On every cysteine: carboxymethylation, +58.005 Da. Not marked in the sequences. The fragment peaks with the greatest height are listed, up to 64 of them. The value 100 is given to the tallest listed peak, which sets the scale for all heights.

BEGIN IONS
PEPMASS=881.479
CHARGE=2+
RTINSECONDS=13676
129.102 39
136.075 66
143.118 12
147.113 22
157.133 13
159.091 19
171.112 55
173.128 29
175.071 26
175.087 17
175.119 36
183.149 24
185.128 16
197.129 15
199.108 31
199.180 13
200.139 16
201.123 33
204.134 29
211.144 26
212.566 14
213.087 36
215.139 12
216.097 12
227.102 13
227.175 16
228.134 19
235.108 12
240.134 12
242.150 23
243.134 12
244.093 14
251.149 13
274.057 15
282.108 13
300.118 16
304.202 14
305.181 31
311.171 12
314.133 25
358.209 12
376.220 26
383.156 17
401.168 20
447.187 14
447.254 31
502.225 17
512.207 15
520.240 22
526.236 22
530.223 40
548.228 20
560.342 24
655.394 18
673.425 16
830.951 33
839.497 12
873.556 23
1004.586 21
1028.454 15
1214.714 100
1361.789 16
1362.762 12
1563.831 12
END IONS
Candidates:
- TPN[Deamidated]SFPLMSLLLAATGK [99%]
Calculated monoisotopic mass: 1760.9383 Da
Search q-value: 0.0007
Species: Callithrix jacchus
Precursor neutral mass: 1760.943 Da
Stretches of unproven order: P6-L7, M8-L10
Ions assigned:
* 129.102 = y1-H2O
* 147.113 = y1
* 157.133 = int LA-CO
* 171.112 = a2
* 173.128 = int SL-CO
* 183.149 = int PL-CO
* 185.128 = int LA
* 199.108 = b2
* 199.180 = int LL-CO
* 201.123 = int SL
* 204.134 = y2
* 211.144 = int PL
* 213.087 = int PN[Deamidated]
* 227.175 = int LL
* 235.108 = int SF
* 282.108 = int PN[Deamidated]S-H2O
* 300.118 = int PN[Deamidated]S
* 305.181 = y3
* 314.133 = b3
* 358.209 = y4-H2O
* 376.220 = y4
* 383.156 = b4-H2O
* 401.168 = b4
* 447.187 = int PN[Deamidated]SF
* 447.254 = y5
* 520.240 = a5
* 530.223 = b5-H2O
* 548.228 = b5
* 560.342 = y6
* 673.425 = y7
* 830.951 = y16²⁺
* 1004.586 = y10
* 1214.714 = y12
* 1361.789 = y13
* 1563.831 = y15

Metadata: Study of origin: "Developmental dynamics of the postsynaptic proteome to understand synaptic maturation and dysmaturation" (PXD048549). Species in the dataset: Callithrix jacchus and Mus musculus. The peptides come from proteins digested with trypsin. Instrument = Q Exactive HF-X; fragmentation = HCD.